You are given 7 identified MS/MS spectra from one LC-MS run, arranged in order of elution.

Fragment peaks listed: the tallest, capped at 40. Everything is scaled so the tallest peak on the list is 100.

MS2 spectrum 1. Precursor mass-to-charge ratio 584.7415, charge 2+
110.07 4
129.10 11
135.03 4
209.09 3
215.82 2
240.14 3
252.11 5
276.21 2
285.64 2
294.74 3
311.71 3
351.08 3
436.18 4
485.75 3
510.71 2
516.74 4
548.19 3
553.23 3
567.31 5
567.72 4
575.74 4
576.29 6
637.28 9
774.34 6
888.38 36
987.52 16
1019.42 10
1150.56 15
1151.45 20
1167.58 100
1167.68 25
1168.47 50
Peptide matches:
#1 DRNNHHNMM [fairly confident]
Fragment assignments: b5 at 637.28, b6 at 774.34, b7 at 888.38, b8 at 1019.42, b7-NH3 2+ at 436.18, precursor-H2O 2+ at 575.74, precursor at 1168.47, imm. H at 110.07

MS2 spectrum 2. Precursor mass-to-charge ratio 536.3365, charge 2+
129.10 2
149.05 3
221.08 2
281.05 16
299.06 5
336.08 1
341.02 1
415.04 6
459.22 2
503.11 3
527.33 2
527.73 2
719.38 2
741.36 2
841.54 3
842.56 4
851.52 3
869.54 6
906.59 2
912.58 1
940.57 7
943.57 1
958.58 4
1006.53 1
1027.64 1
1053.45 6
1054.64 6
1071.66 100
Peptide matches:
#1 TQNKRKIAL [fairly confident]
Fragment assignments: y7 at 842.56, b7 at 869.54, b8 at 940.57, b7-H2O at 851.52, a7 at 841.54, precursor-H2O 2+ at 527.33, precursor at 1071.66

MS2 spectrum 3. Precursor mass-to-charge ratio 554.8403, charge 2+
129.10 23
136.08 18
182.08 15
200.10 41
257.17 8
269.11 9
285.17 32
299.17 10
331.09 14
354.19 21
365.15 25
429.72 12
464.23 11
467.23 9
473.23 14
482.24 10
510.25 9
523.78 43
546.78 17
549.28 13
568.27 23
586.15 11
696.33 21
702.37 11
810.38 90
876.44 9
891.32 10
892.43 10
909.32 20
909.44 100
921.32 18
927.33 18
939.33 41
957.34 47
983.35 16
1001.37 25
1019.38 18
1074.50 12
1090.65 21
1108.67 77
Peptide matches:
#1 KKTKIIQSY [fairly confident]
Fragment assignments: y1 at 182.08, y2 at 269.11, y4 at 510.25, precursor at 1108.67, imm. Y at 136.08
Another precursor seems to contribute: AQVNQTERY (2+, m/z 554.77): b2 at 200.10, b3 at 299.17, y4 at 568.27, y5 at 696.33, y6 at 810.38, y7 at 909.44

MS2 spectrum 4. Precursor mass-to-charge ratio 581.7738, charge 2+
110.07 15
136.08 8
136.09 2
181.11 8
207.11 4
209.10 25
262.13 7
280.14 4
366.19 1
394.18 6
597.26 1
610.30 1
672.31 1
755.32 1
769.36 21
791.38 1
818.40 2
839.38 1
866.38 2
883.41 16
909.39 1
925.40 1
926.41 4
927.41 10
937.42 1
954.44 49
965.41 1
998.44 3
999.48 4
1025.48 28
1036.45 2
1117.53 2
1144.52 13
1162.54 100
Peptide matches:
#1 HAANPNGRYY [confident]
Fragment assignments: y5 at 672.31, y6 at 769.36, y7 at 883.41, y8 at 954.44, y9 at 1025.48, b2 at 209.10, b3 at 280.14, b4 at 394.18, b8 at 818.40, y7-NH3 at 866.38, y8-NH3 at 937.42, b3-H2O at 262.13, a2 at 181.11, a4 at 366.19, precursor at 1162.54, imm. H at 110.07, imm. Y at 136.08

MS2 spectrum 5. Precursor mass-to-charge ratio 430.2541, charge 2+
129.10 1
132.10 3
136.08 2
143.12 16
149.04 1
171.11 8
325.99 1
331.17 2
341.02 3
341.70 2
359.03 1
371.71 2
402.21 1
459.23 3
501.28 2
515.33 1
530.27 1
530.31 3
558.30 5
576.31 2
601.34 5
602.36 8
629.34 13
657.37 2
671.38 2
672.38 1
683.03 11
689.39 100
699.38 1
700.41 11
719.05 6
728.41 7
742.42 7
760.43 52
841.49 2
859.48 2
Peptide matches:
#1 VASSRQVL [confident]
Fragment assignments: y1 at 132.10, y4 at 515.33, y5 at 602.36, y6 at 689.39, y7 at 760.43, b2 at 171.11, b5 at 501.28, b6 at 629.34, b7 at 728.41, y6-H2O at 671.38, y7-H2O at 742.42, y7-H2O 2+ at 371.71, a2 at 143.12, a6 at 601.34, a7 at 700.41, internal-SSR at 331.17, internal-ASSR at 402.21, internal-SSRQ at 459.23

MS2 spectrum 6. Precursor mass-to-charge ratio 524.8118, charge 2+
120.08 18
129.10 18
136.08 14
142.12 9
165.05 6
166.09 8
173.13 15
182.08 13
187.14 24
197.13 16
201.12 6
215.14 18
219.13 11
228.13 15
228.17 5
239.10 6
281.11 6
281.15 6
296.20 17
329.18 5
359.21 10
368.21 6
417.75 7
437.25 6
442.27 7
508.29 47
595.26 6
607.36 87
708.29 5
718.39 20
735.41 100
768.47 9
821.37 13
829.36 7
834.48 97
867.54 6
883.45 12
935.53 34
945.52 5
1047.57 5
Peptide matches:
#1 LTVQVARVY [confident]
Fragment assignments: y1 at 182.08, y2 at 281.15, y3 at 437.25, y4 at 508.29, y5 at 607.36, y6 at 735.41, y6 2+ at 368.21, y7 at 834.48, y7 2+ at 417.75, y8 at 935.53, b2 at 215.14, b4 at 442.27, b7 at 768.47, b8 at 867.54, y6-NH3 at 718.39, b2-H2O at 197.13, b3-H2O at 296.20, a2 at 187.14, internal-TV-CO at 173.13, internal-TV at 201.12, internal-VQ at 228.13, internal-TVQ at 329.18, imm. Y at 136.08

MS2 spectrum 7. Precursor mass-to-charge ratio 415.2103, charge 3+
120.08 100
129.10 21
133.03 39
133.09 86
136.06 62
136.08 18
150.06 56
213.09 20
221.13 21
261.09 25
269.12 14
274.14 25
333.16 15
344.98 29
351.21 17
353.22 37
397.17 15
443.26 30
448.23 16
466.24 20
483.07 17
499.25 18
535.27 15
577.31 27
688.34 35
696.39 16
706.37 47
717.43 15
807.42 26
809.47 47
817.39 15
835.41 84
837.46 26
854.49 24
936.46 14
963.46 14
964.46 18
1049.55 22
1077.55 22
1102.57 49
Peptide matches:
#1 ERYKFLQEM [fairly confident]
Fragment assignments: y1 at 150.06, b4 at 577.31, b6 at 837.46, y2-H2O at 261.09, b2-NH3 at 269.12, b5-H2O at 706.37, b8-NH3 at 1077.55, a6 at 809.47, imm. F at 120.08, imm. Y at 136.08

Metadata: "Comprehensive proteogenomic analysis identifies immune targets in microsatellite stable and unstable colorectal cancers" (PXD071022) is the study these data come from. organism=Homo sapiens. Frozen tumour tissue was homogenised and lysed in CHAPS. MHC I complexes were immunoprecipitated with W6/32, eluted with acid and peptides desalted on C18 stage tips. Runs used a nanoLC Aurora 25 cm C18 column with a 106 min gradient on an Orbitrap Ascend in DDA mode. Experimental condition: material: primary tumor tissue (colon); clinical group: colorectal adenocarcinoma; extract: HLA class I peptides (W6/32 immunoprecipitation). No protease was used to prepare these peptides. Spectrometer: Orbitrap Ascend.